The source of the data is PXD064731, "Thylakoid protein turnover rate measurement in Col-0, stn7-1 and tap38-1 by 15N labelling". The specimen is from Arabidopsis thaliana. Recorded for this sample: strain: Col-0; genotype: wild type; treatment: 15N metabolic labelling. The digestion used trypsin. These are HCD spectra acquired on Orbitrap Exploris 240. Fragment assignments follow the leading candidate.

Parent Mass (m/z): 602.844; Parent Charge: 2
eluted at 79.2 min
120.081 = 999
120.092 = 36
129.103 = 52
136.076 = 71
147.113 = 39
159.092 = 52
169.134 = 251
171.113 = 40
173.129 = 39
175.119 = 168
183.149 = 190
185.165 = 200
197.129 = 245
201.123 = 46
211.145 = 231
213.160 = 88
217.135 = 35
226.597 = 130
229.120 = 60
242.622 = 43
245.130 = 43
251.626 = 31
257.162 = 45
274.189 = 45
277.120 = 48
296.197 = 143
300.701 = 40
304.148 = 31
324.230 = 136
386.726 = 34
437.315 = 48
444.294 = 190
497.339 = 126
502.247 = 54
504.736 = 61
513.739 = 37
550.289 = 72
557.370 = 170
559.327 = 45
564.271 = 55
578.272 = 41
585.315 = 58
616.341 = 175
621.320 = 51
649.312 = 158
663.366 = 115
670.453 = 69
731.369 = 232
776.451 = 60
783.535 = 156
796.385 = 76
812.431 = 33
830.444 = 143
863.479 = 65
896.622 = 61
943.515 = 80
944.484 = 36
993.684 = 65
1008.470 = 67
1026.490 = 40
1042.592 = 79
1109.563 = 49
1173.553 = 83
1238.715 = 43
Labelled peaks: 120.081: Imm-F | 175.119: y1 | 201.123: a2 | 229.120: b2 | 550.289: y4 | 663.366: y5 | 776.451: y6 | 863.479: y7
Candidate: LDLSIIFMPR
Chance of being right: 99%
PTMs: none
Calculated monoisotopic mass: 1203.6686 Da
Share of listed intensity explained: 24%
Bonds covered: 6 of 9
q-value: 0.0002
Measured neutral mass: 1203.673 Da
Apparently also in the isolation window: VLPLIIPILSK [z=2] - 147.113: y1 | 213.160: b2 | 557.370: y5 | 670.453: y6 | 783.535: y7 | 896.622: y8